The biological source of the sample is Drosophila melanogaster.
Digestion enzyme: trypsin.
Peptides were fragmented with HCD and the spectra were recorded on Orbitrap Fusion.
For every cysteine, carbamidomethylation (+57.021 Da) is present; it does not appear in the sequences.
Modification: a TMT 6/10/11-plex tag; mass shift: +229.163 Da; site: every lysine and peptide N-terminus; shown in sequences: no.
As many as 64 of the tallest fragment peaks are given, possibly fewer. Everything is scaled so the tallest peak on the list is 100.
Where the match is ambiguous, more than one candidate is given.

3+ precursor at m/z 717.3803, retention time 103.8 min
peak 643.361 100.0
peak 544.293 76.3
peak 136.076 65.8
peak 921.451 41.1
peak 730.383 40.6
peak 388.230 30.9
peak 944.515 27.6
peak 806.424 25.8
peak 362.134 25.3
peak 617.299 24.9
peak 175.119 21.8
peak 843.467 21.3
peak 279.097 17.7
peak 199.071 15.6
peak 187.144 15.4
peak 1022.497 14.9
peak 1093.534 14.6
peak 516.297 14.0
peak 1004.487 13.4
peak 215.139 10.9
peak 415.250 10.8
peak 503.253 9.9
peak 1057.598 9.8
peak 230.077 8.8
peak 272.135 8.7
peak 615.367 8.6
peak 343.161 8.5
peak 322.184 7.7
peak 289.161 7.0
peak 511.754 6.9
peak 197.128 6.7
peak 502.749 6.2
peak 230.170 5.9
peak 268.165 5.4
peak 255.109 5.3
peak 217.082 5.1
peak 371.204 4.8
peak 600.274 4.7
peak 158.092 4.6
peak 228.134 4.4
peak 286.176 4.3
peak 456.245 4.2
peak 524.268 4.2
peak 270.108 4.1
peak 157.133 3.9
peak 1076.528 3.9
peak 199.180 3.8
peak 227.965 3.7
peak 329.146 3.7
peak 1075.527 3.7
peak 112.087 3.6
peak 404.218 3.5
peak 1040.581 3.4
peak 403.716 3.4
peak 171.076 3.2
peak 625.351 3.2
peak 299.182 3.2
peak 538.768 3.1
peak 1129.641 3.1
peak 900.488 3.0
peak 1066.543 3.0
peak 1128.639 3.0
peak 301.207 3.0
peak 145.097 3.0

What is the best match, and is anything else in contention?
#1 ANEVYDTALTLLNDVNR 99%

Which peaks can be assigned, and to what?
y1 (175.12); y2 (289.16); y3 (388.23); y4 (503.25); y5 (617.30); y6 (730.38); y7 (843.47); y8 (944.52); y9 (1057.60); y10 (1128.64); b1 (301.21); b2 (415.25); b3 (544.29); b4 (643.36); b5 (806.42); b6 (921.45); b7 (1022.50); b8 (1093.53); y1-NH3 (158.09); y2-NH3 (272.14); y3-NH3 (371.20); y5-NH3 (600.27); y9-NH3 (1040.58); b4-H2O (625.35); b7-H2O (1004.49); b8-H2O (1075.53); a3 (516.30); a4 (615.37); int LT-CO (187.14); int LT-H2O (197.13); int DT-H2O (199.07); int LT (215.14); int DT (217.08); int LN (228.13); int ND (230.08); int TAL-H2O (268.17); int YD (279.10); int TAL (286.18); int NDV (329.15); int NEV (343.16); int LLND (456.25); immonium R-NH3 (112.09); immonium Y (136.08); tag ion (230.17); b8-H2O M+1 (1076.53); y10 M+1 (1129.64)

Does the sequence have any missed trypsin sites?
It has none.